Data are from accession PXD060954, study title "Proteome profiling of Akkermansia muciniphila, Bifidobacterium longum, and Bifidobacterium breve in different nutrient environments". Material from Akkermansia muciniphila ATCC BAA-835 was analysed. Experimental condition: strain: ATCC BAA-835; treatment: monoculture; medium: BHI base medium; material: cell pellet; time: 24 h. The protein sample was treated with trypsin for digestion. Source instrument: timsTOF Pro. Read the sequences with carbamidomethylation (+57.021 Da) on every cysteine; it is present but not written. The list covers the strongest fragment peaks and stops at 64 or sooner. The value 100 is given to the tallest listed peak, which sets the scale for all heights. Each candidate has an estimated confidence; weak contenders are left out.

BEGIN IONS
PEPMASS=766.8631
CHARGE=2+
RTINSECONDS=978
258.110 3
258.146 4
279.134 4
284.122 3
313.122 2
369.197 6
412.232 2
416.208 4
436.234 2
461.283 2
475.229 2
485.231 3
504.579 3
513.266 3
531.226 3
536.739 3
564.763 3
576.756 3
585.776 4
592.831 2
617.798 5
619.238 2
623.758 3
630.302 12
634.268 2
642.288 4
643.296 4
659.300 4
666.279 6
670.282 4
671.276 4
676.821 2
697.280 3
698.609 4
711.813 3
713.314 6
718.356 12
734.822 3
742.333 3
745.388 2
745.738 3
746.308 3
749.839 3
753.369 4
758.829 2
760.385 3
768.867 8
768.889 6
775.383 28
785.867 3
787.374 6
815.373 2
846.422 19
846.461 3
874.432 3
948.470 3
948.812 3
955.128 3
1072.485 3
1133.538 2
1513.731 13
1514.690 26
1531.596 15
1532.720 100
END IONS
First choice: WSLGNEAGPGQNFR (confidence 85%); another sequence or form (confidence 15%)
PTMs: none; Calculated mass: 1531.7168 Da; Precursor error: -3.4 ppm; Intensity explained: 50%; Bonds covered: 5 of 13; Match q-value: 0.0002; Protein: beta-galactosidase (Amuc_0824, B2UQC2); Location: 522-535; Protein's organism: Akkermansia muciniphila; Precursor neutral mass: 1531.712 Da; Cleavage: one end was not made by the enzyme; Stretches of unproven order: W1-S2, L3-E6, P9-Q11, N12-R14
Peak labels:
258.110	internal-EAG
258.146	internal-SLG
369.197	b3-18
436.234	y3
536.739	y10-17^2
564.763	y11-18^2
630.302	y12^2
670.282	b6-17
718.356	y6
775.383	y7
787.374	a8
815.373	b8
846.422	y8
1072.485	y10-17
1532.720	prec